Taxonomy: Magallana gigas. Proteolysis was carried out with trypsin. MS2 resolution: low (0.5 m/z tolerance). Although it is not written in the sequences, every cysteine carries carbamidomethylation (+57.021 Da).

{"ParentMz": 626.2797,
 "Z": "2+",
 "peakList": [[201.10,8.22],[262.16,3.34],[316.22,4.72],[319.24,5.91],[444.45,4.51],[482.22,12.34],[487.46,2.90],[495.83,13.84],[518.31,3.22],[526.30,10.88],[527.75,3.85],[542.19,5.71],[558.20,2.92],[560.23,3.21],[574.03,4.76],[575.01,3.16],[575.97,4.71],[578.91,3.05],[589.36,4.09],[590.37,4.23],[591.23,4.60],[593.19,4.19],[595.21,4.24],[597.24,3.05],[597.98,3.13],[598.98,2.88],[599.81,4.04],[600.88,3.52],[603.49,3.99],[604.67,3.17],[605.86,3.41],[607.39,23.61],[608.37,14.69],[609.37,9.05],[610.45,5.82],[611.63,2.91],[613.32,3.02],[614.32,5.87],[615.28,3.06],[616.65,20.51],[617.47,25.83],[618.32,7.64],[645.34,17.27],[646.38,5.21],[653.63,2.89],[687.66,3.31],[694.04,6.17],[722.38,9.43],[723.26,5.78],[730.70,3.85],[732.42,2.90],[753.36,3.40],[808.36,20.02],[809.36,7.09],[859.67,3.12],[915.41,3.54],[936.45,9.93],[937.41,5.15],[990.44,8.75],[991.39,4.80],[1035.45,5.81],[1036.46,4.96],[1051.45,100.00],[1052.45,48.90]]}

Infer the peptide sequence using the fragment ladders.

For the precursor at m/z 626.2797 in charge state 2+, the neutral mass is 1250.545 Da.

Beginning at water plus a proton (19.018), read the y ions from the C-terminus:
y2 262.16: +243.14 = possibly D + K/Q, or E + N, or G + W, or R + S (order not shown)
y3 319.24: +57.08 = G
y4 482.22: +162.98 = Y
y5 645.34: +163.12 = Y
y6 808.36: +163.02 = Y
y7 936.45: +128.09 = K/Q
y8 1051.45: +115.00 = D
The gap from the last y ion to the whole peptide (MH+) is 200.10, which corresponds to possibly A + E, or L/I + S, or T + V (order not shown)

Here is the b series, read from the N-terminus and starting from a proton (1.007):
b2 201.10: +200.09 = possibly A + E, or L/I + S, or T + V (order not shown)
b3 316.22: +115.12 = D
b5 607.39: +291.17 = possibly C(+57.02) + M, or K/Q + Y (order not shown)
b(n) 990.44: +383.05 = a gap, left open
How far from the last b ion to MH+ minus water? 243.10 = possibly D + K/Q, or E + N, or G + W, or R + S (order not shown)

So far the sequence reads [200.09 Da]D(K/Q)YYYG[243.14 Da], with masses in place of the unread parts.

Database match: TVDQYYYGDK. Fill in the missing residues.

TV weighs 200.116, for the gap of 200.09.
DK weighs 243.122, for the gap of 243.14.
Whole peptide: calculated 1250.546 Da, measured 1250.545.

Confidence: confident, 99%
Fragment assignments:
* 262.16 = y2
* 319.24 = y3
* 482.22 = y4
* 645.34 = y5
* 808.36 = y6
* 936.45 = y7
* 1051.45 = y8
* 526.30 = y8²⁺
* 201.10 = b2
* 316.22 = b3
* 607.39 = b5
* 990.44 = b8
* 589.36 = b5-H2O
* 753.36 = b6-NH3
* 915.41 = b7-H2O
* 617.47 = parent-H2O²⁺
* 646.38 = y5+i
* 809.36 = y6+i
* 937.41 = y7+i
* 991.39 = b8+i
* 1052.45 = y8+i